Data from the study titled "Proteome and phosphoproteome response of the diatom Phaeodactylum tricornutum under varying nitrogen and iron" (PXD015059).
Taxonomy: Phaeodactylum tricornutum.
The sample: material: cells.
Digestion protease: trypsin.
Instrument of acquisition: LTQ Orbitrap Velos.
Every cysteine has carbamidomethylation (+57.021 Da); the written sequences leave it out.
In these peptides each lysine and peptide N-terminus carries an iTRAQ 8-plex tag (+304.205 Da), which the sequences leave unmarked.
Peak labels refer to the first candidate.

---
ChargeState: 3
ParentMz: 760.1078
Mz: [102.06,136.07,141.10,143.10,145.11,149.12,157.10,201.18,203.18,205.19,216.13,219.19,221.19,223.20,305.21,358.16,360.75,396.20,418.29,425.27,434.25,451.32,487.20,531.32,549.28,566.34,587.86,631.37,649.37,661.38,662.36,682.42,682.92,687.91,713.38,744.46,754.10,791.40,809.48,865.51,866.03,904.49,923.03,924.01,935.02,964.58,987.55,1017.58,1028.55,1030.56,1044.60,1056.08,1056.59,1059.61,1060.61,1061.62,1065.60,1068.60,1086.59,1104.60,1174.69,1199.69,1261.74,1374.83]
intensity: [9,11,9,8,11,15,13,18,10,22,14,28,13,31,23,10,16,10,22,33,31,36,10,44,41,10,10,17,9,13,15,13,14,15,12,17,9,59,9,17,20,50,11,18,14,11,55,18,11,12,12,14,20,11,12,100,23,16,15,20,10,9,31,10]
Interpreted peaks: {"451.32": "y1 +K", "360.75": "y3++ +LR", "425.27": "y4++ +E", "964.58": "y5 +D", "1061.62": "y6 +P", "531.32": "y6++", "1174.69": "y7 +I", "587.86": "y7++", "1261.74": "y8 +S", "631.37": "y8++", "1374.83": "y9 +I", "687.91": "y9++", "744.46": "y10++ +I", "865.51": "y12++ +LE", "923.03": "y13++ +D", "434.25": "b1 +E", "549.28": "b2 +D", "662.36": "b3 +L", "791.40": "b4 +E", "904.49": "b5 +I", "1017.58": "b6 +I", "1104.60": "b7 +S", "1044.60": "y6-NH3", "1086.59": "b7-H2O", "1199.69": "b8-H2O", "754.10": "prec-H2O+++", "358.16": "int(DLE)", "102.06": "E immonium"}
Putative peptide: EDLEIISIPDELRK
ID confidence: 99%
Mods: only the fixed ones
Formula: C87[13C]14H172N24[15N]2O32
Precursor mass error: -1.1 ppm
From protein: Uncharacterized protein (PTTT1_LOCUS6797, A0A8J9SZC6)
Location: 62-75
Measured neutral mass: 2277.302 Da